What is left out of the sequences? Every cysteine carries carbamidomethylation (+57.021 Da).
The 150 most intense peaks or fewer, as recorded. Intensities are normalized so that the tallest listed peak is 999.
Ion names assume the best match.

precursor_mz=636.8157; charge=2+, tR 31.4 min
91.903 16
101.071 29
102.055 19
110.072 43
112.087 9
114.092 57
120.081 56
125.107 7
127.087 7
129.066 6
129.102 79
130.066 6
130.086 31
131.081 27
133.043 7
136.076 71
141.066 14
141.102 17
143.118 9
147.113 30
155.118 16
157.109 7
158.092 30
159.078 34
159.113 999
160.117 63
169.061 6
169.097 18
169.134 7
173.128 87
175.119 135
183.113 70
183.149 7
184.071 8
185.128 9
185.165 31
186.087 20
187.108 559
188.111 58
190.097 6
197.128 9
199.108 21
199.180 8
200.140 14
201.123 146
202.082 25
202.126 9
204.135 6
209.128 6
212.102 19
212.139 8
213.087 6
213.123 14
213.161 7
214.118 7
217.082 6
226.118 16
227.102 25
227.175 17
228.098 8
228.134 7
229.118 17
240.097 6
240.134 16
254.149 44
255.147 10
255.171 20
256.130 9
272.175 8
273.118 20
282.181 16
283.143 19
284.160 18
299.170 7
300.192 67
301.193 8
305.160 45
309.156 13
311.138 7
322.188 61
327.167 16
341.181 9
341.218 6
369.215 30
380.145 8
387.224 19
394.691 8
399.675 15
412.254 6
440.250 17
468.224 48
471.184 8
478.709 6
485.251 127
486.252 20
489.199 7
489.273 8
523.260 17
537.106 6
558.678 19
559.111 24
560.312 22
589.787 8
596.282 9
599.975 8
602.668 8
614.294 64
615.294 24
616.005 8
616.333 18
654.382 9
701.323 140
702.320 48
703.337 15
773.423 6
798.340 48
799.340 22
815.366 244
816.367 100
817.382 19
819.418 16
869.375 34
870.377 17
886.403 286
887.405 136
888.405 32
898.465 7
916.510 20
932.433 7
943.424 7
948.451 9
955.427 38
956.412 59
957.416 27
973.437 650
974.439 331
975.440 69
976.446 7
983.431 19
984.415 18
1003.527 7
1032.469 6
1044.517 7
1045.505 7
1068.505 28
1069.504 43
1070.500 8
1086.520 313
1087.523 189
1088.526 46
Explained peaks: 102.055 -> imm. E | 112.087 -> imm. R-NH3 | 120.081 -> imm. F | 136.076 -> imm. Y | 157.109 -> y1-H2O+ | 158.092 -> y1-NH3+ | 159.113 -> a2+ | 160.117 -> a2+ 13C | 169.097 -> b2-H2O+ | 173.128 -> internal-LS-CO | 175.119 -> y1+ | 183.113 -> internal-LS-H2O | 184.071 -> internal-NS-H2O | 185.165 -> internal-VL-CO | 186.087 -> internal-AN | 187.108 -> b2+ | 188.111 -> b2+ 13C | 201.123 -> internal-LS | 202.082 -> internal-NS | 202.126 -> internal-LS 13C | 213.161 -> internal-VL | 217.082 -> internal-SE | 273.118 -> internal-SAN | 282.181 -> b3-H2O+ | 283.143 -> internal-YF-CO | 300.192 -> b3+ | 301.193 -> b3+ 13C | 305.160 -> y2-NH3+ | 311.138 -> internal-YF | 322.188 -> y2+ | 369.215 -> b4-H2O+ | 380.145 -> internal-SEY | 387.224 -> b4+ | 399.675 -> y6-NH3++ | 440.250 -> b5-H2O+ | 468.224 -> y3-NH3+ | 478.709 -> y8-NH3++ | 485.251 -> y3+ | 486.252 -> y3+ 13C | 596.282 -> y4-H2O+ | 614.294 -> y4+ | 615.294 -> y4+ 13C | 701.323 -> y5+ | 702.320 -> y5+ 13C | 798.340 -> y6-NH3+ | 799.340 -> y6-NH3+ 13C | 815.366 -> y6+ | 816.367 -> y6+ 13C | 869.375 -> y7-NH3+ | 870.377 -> y7-NH3+ 13C | 886.403 -> y7+ | 887.405 -> y7+ 13C | 888.405 -> y7+ 13C2 | 955.427 -> y8-H2O+ | 956.412 -> y8-NH3+ | 957.416 -> y8-NH3+ 13C | 973.437 -> y8+ | 974.439 -> y8+ 13C | 975.440 -> y8+ 13C2 | 976.446 -> y8+ 13C3 | 1068.505 -> y9-H2O+ | 1069.504 -> y9-NH3+ | 1070.500 -> y9-NH3+ 13C | 1086.520 -> y9+ | 1087.523 -> y9+ 13C | 1088.526 -> y9+ 13C2
Candidates, best first:
* SVLSANSEYFR (confidence 99%)
Theoretical neutral mass: 1271.6146 Da; Error: +1.8 ppm; Cleavages seen: 9 of 10; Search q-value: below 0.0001; Source protein: Zinc finger and BTB domain-containing protein 11 (ZBTB11, O95625); Location: 230-240; Taxon: Homo sapiens

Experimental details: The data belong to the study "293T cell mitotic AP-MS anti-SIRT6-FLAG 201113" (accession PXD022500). The origin of the sample is Homo sapiens. Recorded for this sample: strain: HEK293T; material: cells; treatment: paclitaxel (mitotic arrest); time: mitosis; medium: DMEM with 10% fetal bovine serum; extract: anti-FLAG immunoprecipitation, in-gel digest. Proteins were digested with trypsin. The measurements used Q Exactive HF as the mass spectrometer and HCD for fragmentation.